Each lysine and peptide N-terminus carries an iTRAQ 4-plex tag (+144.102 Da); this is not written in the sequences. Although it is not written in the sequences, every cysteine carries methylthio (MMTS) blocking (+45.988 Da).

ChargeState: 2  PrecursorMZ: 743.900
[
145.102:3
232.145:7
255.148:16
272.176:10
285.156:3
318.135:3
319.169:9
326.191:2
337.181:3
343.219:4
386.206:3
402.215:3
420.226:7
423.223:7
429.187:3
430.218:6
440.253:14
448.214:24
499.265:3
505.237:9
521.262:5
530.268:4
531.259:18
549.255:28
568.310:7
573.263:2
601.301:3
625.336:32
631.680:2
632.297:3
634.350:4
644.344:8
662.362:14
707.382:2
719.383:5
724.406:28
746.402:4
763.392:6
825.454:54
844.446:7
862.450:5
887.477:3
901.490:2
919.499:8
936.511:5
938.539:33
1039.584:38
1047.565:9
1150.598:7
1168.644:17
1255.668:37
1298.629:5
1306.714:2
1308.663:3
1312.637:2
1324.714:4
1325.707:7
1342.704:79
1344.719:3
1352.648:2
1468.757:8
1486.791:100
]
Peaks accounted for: p (1486.791) | y8 (825.454) | y10 (1039.584) | y12 (1255.668) | y9 (938.539) | y6 (625.336) | y7 (724.406) | b4 (549.255) | b3 (448.214) | b4-H2O (531.259) | y11 (1168.644) | y2-NH3 (255.148) | y4 (440.253) | y2 (272.176) | b2 (319.169) | b5-H2O (644.344) | b8 (919.499) | y5 (568.310) | y11-H2O (1150.598) | b7-H2O (844.446) | b1 (232.145) | a3 (420.226) | b6 (763.392) | b7 (862.450) | VGQ internal (285.156) | y7-NH3 (707.382) | b8-H2O (901.490)
Possible sequences:
* SSETITVGQPAPR - 0.99
Modifications: only the fixed ones; Calculated monoisotopic mass: 1485.7909 Da; Share of listed intensity explained: 70%; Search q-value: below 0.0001; From protein: thioredoxin-dependent peroxiredoxin (DN052_01060, A0A2W1KH24); Protein's organism: Acidithiobacillus ferrooxidans; Neutral mass: 1485.785 Da; Order taken from the database: P10-A11, P12-R13

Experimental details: The sample derives from Acidithiobacillus ferrooxidans ATCC 53993. Recorded for this sample: strain: ATCC 53993; material: cells; itraq mix: control (114), adapted to 100 mM CdSO4 (115), 60 min shock in 75 mM CdSO4 (116). The peptides come from proteins digested with trypsin. Analysis was carried out on TripleTOF 5600.